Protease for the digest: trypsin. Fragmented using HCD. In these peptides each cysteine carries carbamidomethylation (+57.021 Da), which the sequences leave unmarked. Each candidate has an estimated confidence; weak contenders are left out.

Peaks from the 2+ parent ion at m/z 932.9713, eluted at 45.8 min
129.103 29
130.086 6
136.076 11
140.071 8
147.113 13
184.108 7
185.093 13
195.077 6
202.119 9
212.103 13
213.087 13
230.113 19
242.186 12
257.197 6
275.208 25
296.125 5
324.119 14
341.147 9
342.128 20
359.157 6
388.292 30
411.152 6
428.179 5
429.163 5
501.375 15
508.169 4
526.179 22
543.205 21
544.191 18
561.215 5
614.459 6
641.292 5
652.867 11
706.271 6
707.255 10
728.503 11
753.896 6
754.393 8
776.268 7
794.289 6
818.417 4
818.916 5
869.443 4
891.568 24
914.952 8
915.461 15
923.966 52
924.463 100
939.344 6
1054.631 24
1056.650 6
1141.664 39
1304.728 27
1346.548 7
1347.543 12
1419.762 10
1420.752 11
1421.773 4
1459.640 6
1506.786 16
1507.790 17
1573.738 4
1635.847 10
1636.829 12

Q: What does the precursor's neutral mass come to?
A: By the relation M = (m/z − 1.00728) × 2, M is 1863.928 Da.

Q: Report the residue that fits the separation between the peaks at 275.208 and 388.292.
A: Gap of 113.084 observed, consistent with residue mass 113.084 for leucine or isoleucine (L/I).

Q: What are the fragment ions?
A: 924.463: precursor-NH3^2, 923.966: precursor-H2O^2, 1141.664: y(9), 388.292: y(3), 129.103: y(1)-H2O, 1304.728: y(10), 275.208: y(2), 891.568: y(7), 1054.631: y(8), 543.205: b(5)-H2O, 342.128: b(3)-NH3, 230.113: b(2), 544.191: b(5)-NH3, 1507.790: y(12)+i, 1506.786: y(12), 501.375: y(4), 212.103: b(2)-H2O, 147.113: y(1), 213.087: b(2)-NH3, 242.186: internal LK, 1347.543: b(11)-NH3, 728.503: y(6), 652.867: y(10)^2, 136.076: immonium Y, 1419.762: y(11), 707.255: b(6)-NH3, 341.147: b(3)-H2O, 202.119: a(2), 754.393: y(12)^2+i, 1346.548: b(11)-H2O, 614.459: y(5), 130.086: y(1)-NH3, 794.289: b(7)-NH3, 706.271: b(6)-H2O, 1459.640: b(12)-H2O, 257.197: y(2)-H2O, 753.896: y(12)^2, 359.157: b(3), 429.163: b(4)-NH3, 561.215: b(5), 818.916: y(13)^2+i, 428.179: b(4)-H2O, 818.417: y(13)^2

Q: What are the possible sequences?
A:
#1 QTESDYSYYNLILKK	0.99

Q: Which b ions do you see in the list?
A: b2, b3 and b5.

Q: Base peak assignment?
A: Identity of m/z 924.463: precursor-NH3^2 - the whole peptide after loss of ammonia.

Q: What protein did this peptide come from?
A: UDP-glucose:glycoprotein glucosyltransferase 2 (UGGT2, Q9NYU1), residues 79 to 93.

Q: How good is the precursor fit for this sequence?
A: Computed m/z 932.9700, giving +1.4 ppm error.